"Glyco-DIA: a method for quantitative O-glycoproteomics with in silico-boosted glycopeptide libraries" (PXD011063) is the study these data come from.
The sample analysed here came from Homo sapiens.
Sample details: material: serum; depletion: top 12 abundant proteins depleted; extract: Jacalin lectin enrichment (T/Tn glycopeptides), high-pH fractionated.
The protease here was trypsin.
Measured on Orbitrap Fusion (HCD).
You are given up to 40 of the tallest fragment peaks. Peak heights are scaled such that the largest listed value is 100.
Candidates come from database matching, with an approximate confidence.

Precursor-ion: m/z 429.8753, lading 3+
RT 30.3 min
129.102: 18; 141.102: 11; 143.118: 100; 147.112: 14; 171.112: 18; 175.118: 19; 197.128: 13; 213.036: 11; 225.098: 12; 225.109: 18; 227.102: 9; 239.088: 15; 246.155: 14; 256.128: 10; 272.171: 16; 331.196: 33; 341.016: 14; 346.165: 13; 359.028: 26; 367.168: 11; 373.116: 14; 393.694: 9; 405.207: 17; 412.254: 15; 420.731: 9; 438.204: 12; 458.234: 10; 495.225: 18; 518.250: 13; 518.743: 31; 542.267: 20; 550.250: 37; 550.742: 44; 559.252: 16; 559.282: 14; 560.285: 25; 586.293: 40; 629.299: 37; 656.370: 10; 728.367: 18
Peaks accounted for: 175.118: y1+, 405.207: y3+, 542.267: y4+, 629.299: y5+, 728.367: y6+, 438.204: y7++, 495.225: y8++, 559.252: y9++, 171.112: b2+, 550.250: y9-H2O++, 550.742: y9-NH3++, 143.118: a2+, 225.098: int(SH)
Peptide matches:
* AVQNM[Oxidation]VSHTER [99%]
Mods: oxidation on M5; Chemical formula: C51H86N18O19S; Theoretical neutral mass: 1286.6037 Da; Mass error: +0.3 ppm; Intensity explained: 46%; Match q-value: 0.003; Protein match: Interleukin enhancer-binding factor 3 (ILF3, Q12906); Organism: Homo sapiens; Neutral mass: 1286.604 Da; Specificity: one end was not made by the enzyme; Residues the ladder does not order: A1-V2, T9-E10